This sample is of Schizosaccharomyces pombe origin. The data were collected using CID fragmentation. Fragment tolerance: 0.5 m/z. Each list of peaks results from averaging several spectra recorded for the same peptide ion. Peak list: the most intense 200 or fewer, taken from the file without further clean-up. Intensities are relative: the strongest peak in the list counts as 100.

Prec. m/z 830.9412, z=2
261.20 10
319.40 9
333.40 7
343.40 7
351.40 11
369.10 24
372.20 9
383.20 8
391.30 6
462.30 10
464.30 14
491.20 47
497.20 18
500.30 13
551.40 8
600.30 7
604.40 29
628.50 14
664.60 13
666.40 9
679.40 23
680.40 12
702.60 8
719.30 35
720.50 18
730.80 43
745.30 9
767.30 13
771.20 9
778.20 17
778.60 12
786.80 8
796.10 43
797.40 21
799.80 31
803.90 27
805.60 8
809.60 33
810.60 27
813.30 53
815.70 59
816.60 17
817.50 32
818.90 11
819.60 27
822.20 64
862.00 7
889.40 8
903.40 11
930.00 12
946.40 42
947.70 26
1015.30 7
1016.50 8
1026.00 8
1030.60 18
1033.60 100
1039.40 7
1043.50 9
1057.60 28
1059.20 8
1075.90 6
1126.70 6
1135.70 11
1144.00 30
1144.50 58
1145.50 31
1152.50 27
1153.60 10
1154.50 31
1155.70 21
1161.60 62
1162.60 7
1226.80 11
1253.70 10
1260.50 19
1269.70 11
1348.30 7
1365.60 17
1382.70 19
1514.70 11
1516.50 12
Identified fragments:
y9 1033.60
p-H2O 2+ 822.20
y10 1161.60
y4 491.20
y13 2+ 730.80
y8 946.40
y6 719.30
y5 604.40
b10 1057.60
b11-H2O 1152.50
y11 1260.50
b13-H2O 1382.70
b6 628.50
b5 500.30
b14 1514.70
y2 261.20
b12-H2O 1253.70
y3-H2O 372.20
y9-NH3 1016.50
b4-H2O 383.20
b10-H2O 1039.40
y10 isotope 1162.60
a6 600.30
Best candidate: ISLSVQSINDLTENK (confident, 99%)
Modifications: none
Intensity explained: 37%
Backbone bonds with an ion: 10 of 14
Protein match: DNA repair protein rad50 (rad50, Q9UTJ8)
Position in protein: 602-616
Order taken from the database: I1-S2, L3-S4, I8-N9, T12-E13